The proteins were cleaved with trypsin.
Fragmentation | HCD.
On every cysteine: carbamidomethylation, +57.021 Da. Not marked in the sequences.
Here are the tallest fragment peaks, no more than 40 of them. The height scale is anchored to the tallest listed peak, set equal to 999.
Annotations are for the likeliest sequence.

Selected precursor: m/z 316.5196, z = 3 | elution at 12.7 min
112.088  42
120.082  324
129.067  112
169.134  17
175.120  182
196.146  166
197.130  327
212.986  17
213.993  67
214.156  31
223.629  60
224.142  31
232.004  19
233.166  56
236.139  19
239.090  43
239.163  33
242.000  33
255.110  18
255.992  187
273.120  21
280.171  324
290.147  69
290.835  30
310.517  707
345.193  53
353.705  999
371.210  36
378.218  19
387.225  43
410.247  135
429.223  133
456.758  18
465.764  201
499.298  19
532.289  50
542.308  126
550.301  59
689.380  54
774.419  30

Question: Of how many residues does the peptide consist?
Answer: Residue count: 7.

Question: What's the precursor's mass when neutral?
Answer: Mass (neutral) 946.537 Da, computed as (m/z − 1.00728) × 3.

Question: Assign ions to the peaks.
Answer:
imm R-NH3: 112.09
imm F: 120.08
y1: 175.12
a2: 214.16
y3++: 223.63
b2-H2O: 224.14
y5+++: 236.14
y2-NH3: 273.12
y4++: 280.17
y2: 290.15
parent-H2O+++: 310.52
y5-NH3++: 345.19
y5++: 353.71
b3-H2O: 371.21
b6-H2O++: 378.22
b6++: 387.23
y6++: 410.25
y3-NH3: 429.22
int(FLRD): 532.29
y4-NH3: 542.31
y5-NH3: 689.38

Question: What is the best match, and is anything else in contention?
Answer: QIFLRDR - 0.99